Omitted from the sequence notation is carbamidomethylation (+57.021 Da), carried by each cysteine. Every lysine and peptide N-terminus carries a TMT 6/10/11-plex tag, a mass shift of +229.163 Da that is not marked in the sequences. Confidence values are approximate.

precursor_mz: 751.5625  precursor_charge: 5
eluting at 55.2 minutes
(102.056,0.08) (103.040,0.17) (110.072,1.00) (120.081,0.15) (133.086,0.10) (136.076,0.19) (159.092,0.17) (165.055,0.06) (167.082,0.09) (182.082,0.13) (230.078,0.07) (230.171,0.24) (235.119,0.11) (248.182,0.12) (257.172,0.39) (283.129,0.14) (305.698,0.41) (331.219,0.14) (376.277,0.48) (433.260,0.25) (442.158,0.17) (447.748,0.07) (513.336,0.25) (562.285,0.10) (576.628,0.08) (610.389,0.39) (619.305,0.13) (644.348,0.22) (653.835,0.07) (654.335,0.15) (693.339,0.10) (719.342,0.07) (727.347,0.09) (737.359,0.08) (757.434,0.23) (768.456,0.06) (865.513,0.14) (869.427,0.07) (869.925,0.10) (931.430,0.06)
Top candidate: TPSELHNDNFS(+79.97)LSTIAEGSHPNDDPSAPHK as its M+1 isotope (60%); alternatively TPSELHNDNFSLS(+79.97)TIAEGSHPNDDPSAPHK as its M+1 isotope (10%); alternatively TPSELHNDNFSLSTIAEGS(+79.97)HPNDDPSAPHK as its M+1 isotope (10%); alternatively TPSELHNDNFSLST(+79.97)IAEGSHPNDDPSAPHK as its M+1 isotope (5%)
The fragments leave the site open.
Protein's organism: Mus musculus
Measured neutral mass: 3752.776 Da (M+1 peak)
Annotated peaks for the first candidate: 110.072 is imm(H) | 376.277 is y1+ | 305.698 is y3++ | 610.389 is y3+ | 257.172 is y2++ | 513.336 is y2+ | 433.260 is y6++ | 230.171 is cleaved tag | 757.434 is b5+ | 644.348 is b4+ | 442.158 is internal PNDD | 120.081 is imm(F) | 654.335 is y10++ iso1 | 865.513 is y6+ | 331.219 is b1+ | 619.305 is b9++ | 235.119 is internal HP | 562.285 is b8++ | 727.347 is b11-H3PO4++ | 102.056 is imm(E) | 653.835 is y10++ | 230.078 is internal ND | 447.748 is b6++ | 768.456 is y5+

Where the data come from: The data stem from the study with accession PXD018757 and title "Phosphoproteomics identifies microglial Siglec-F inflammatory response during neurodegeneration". Species sampled: Mus musculus. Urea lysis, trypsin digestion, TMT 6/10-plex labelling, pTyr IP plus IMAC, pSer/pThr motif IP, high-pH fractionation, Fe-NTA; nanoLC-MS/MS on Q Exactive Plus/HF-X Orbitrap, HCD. The sample: method: TMT labelled, phosphopeptide enrichment, LC-MS/MS. Digest: trypsin. The method of fragmentation was HCD.